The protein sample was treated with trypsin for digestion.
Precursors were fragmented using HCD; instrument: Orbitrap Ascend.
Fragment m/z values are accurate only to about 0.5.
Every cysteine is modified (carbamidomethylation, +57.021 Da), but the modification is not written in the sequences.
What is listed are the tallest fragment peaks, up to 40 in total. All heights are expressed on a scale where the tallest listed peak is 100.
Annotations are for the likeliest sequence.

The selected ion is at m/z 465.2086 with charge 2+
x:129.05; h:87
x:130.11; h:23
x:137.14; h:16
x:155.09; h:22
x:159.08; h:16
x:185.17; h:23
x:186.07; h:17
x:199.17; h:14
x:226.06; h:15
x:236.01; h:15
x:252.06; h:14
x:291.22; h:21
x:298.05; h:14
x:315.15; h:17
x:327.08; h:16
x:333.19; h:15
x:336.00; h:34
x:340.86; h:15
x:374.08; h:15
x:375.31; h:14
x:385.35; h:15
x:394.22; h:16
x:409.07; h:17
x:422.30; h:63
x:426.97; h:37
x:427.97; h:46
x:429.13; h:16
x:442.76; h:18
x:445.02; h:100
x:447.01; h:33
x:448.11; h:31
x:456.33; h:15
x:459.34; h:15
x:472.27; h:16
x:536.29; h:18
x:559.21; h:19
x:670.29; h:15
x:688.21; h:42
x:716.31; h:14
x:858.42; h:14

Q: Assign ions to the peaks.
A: y_1+ +K[Label:13C(6)15N(2)] at 155.09; y_2+ +C at 315.15; y_4+ +DE at 559.21; y_5+ +E at 688.21; y_7+ +GL at 858.42; b_2+ +AG at 129.05; y_1-H2O+ at 137.14; y_5-H2O+ at 670.29; precursor-H2O++ at 456.33

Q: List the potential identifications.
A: AGLEDECK[Label:13C(6)15N(2)] [very high, 99%]

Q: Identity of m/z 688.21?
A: m/z 688.21 is identified as y_5+, representing the last 5 residues (EDECK), charge 1+.

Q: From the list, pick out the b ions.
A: b2.